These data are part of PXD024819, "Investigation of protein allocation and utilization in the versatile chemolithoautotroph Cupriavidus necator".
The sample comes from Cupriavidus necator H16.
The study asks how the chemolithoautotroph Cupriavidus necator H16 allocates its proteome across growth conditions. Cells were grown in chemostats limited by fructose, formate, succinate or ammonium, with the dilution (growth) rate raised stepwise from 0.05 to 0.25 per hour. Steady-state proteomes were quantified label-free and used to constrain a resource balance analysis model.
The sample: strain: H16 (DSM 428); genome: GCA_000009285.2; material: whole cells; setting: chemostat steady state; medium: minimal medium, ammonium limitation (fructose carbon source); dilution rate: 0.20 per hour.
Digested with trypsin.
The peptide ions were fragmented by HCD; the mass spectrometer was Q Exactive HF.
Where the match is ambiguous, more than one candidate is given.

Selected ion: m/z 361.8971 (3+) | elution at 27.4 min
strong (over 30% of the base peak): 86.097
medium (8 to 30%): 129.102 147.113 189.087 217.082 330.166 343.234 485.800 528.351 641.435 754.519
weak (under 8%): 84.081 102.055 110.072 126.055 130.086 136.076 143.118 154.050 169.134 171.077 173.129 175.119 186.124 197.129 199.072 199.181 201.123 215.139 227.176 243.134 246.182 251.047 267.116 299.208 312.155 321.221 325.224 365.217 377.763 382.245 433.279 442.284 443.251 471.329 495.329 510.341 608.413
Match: LSELLGKPVK (prob. 99%)
Chemical formula: C50H90N12O14 | Matched intensity: 94% | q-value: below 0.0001 | Protein match: Phosphoglycerate kinase (pgk, Q0KE56) | Residues: 87-96 | Organism: Cupriavidus necator | Neutral mass: 1082.669 Da
Assignments: imm K-NH3 84.08, imm L/I 86.10, imm E 102.06, y1-H2O 129.10, y1-NH3 130.09, y1 147.11, int. PV-CO 169.13, a2 173.13, int. GK 186.12, int. SE-CO 189.09, int. PV 197.13, int. SE-H2O 199.07, int. LL-CO 199.18, b2 201.12, int. EL-CO 215.14, int. SE 217.08, int. LL 227.18, int. EL 243.13, y2 246.18, int. LGK 299.21, b3-H2O 312.16, y6 2+ 321.22, y3-H2O 325.22, b3 330.17, y3 343.23, y7 2+ 377.76, int. GKPV 382.25, y8-H2O 2+ 433.28, y8 2+ 442.28, b4 443.25, y4 471.33, y9 2+ 485.80, y5 528.35, y6 641.44, y7 754.52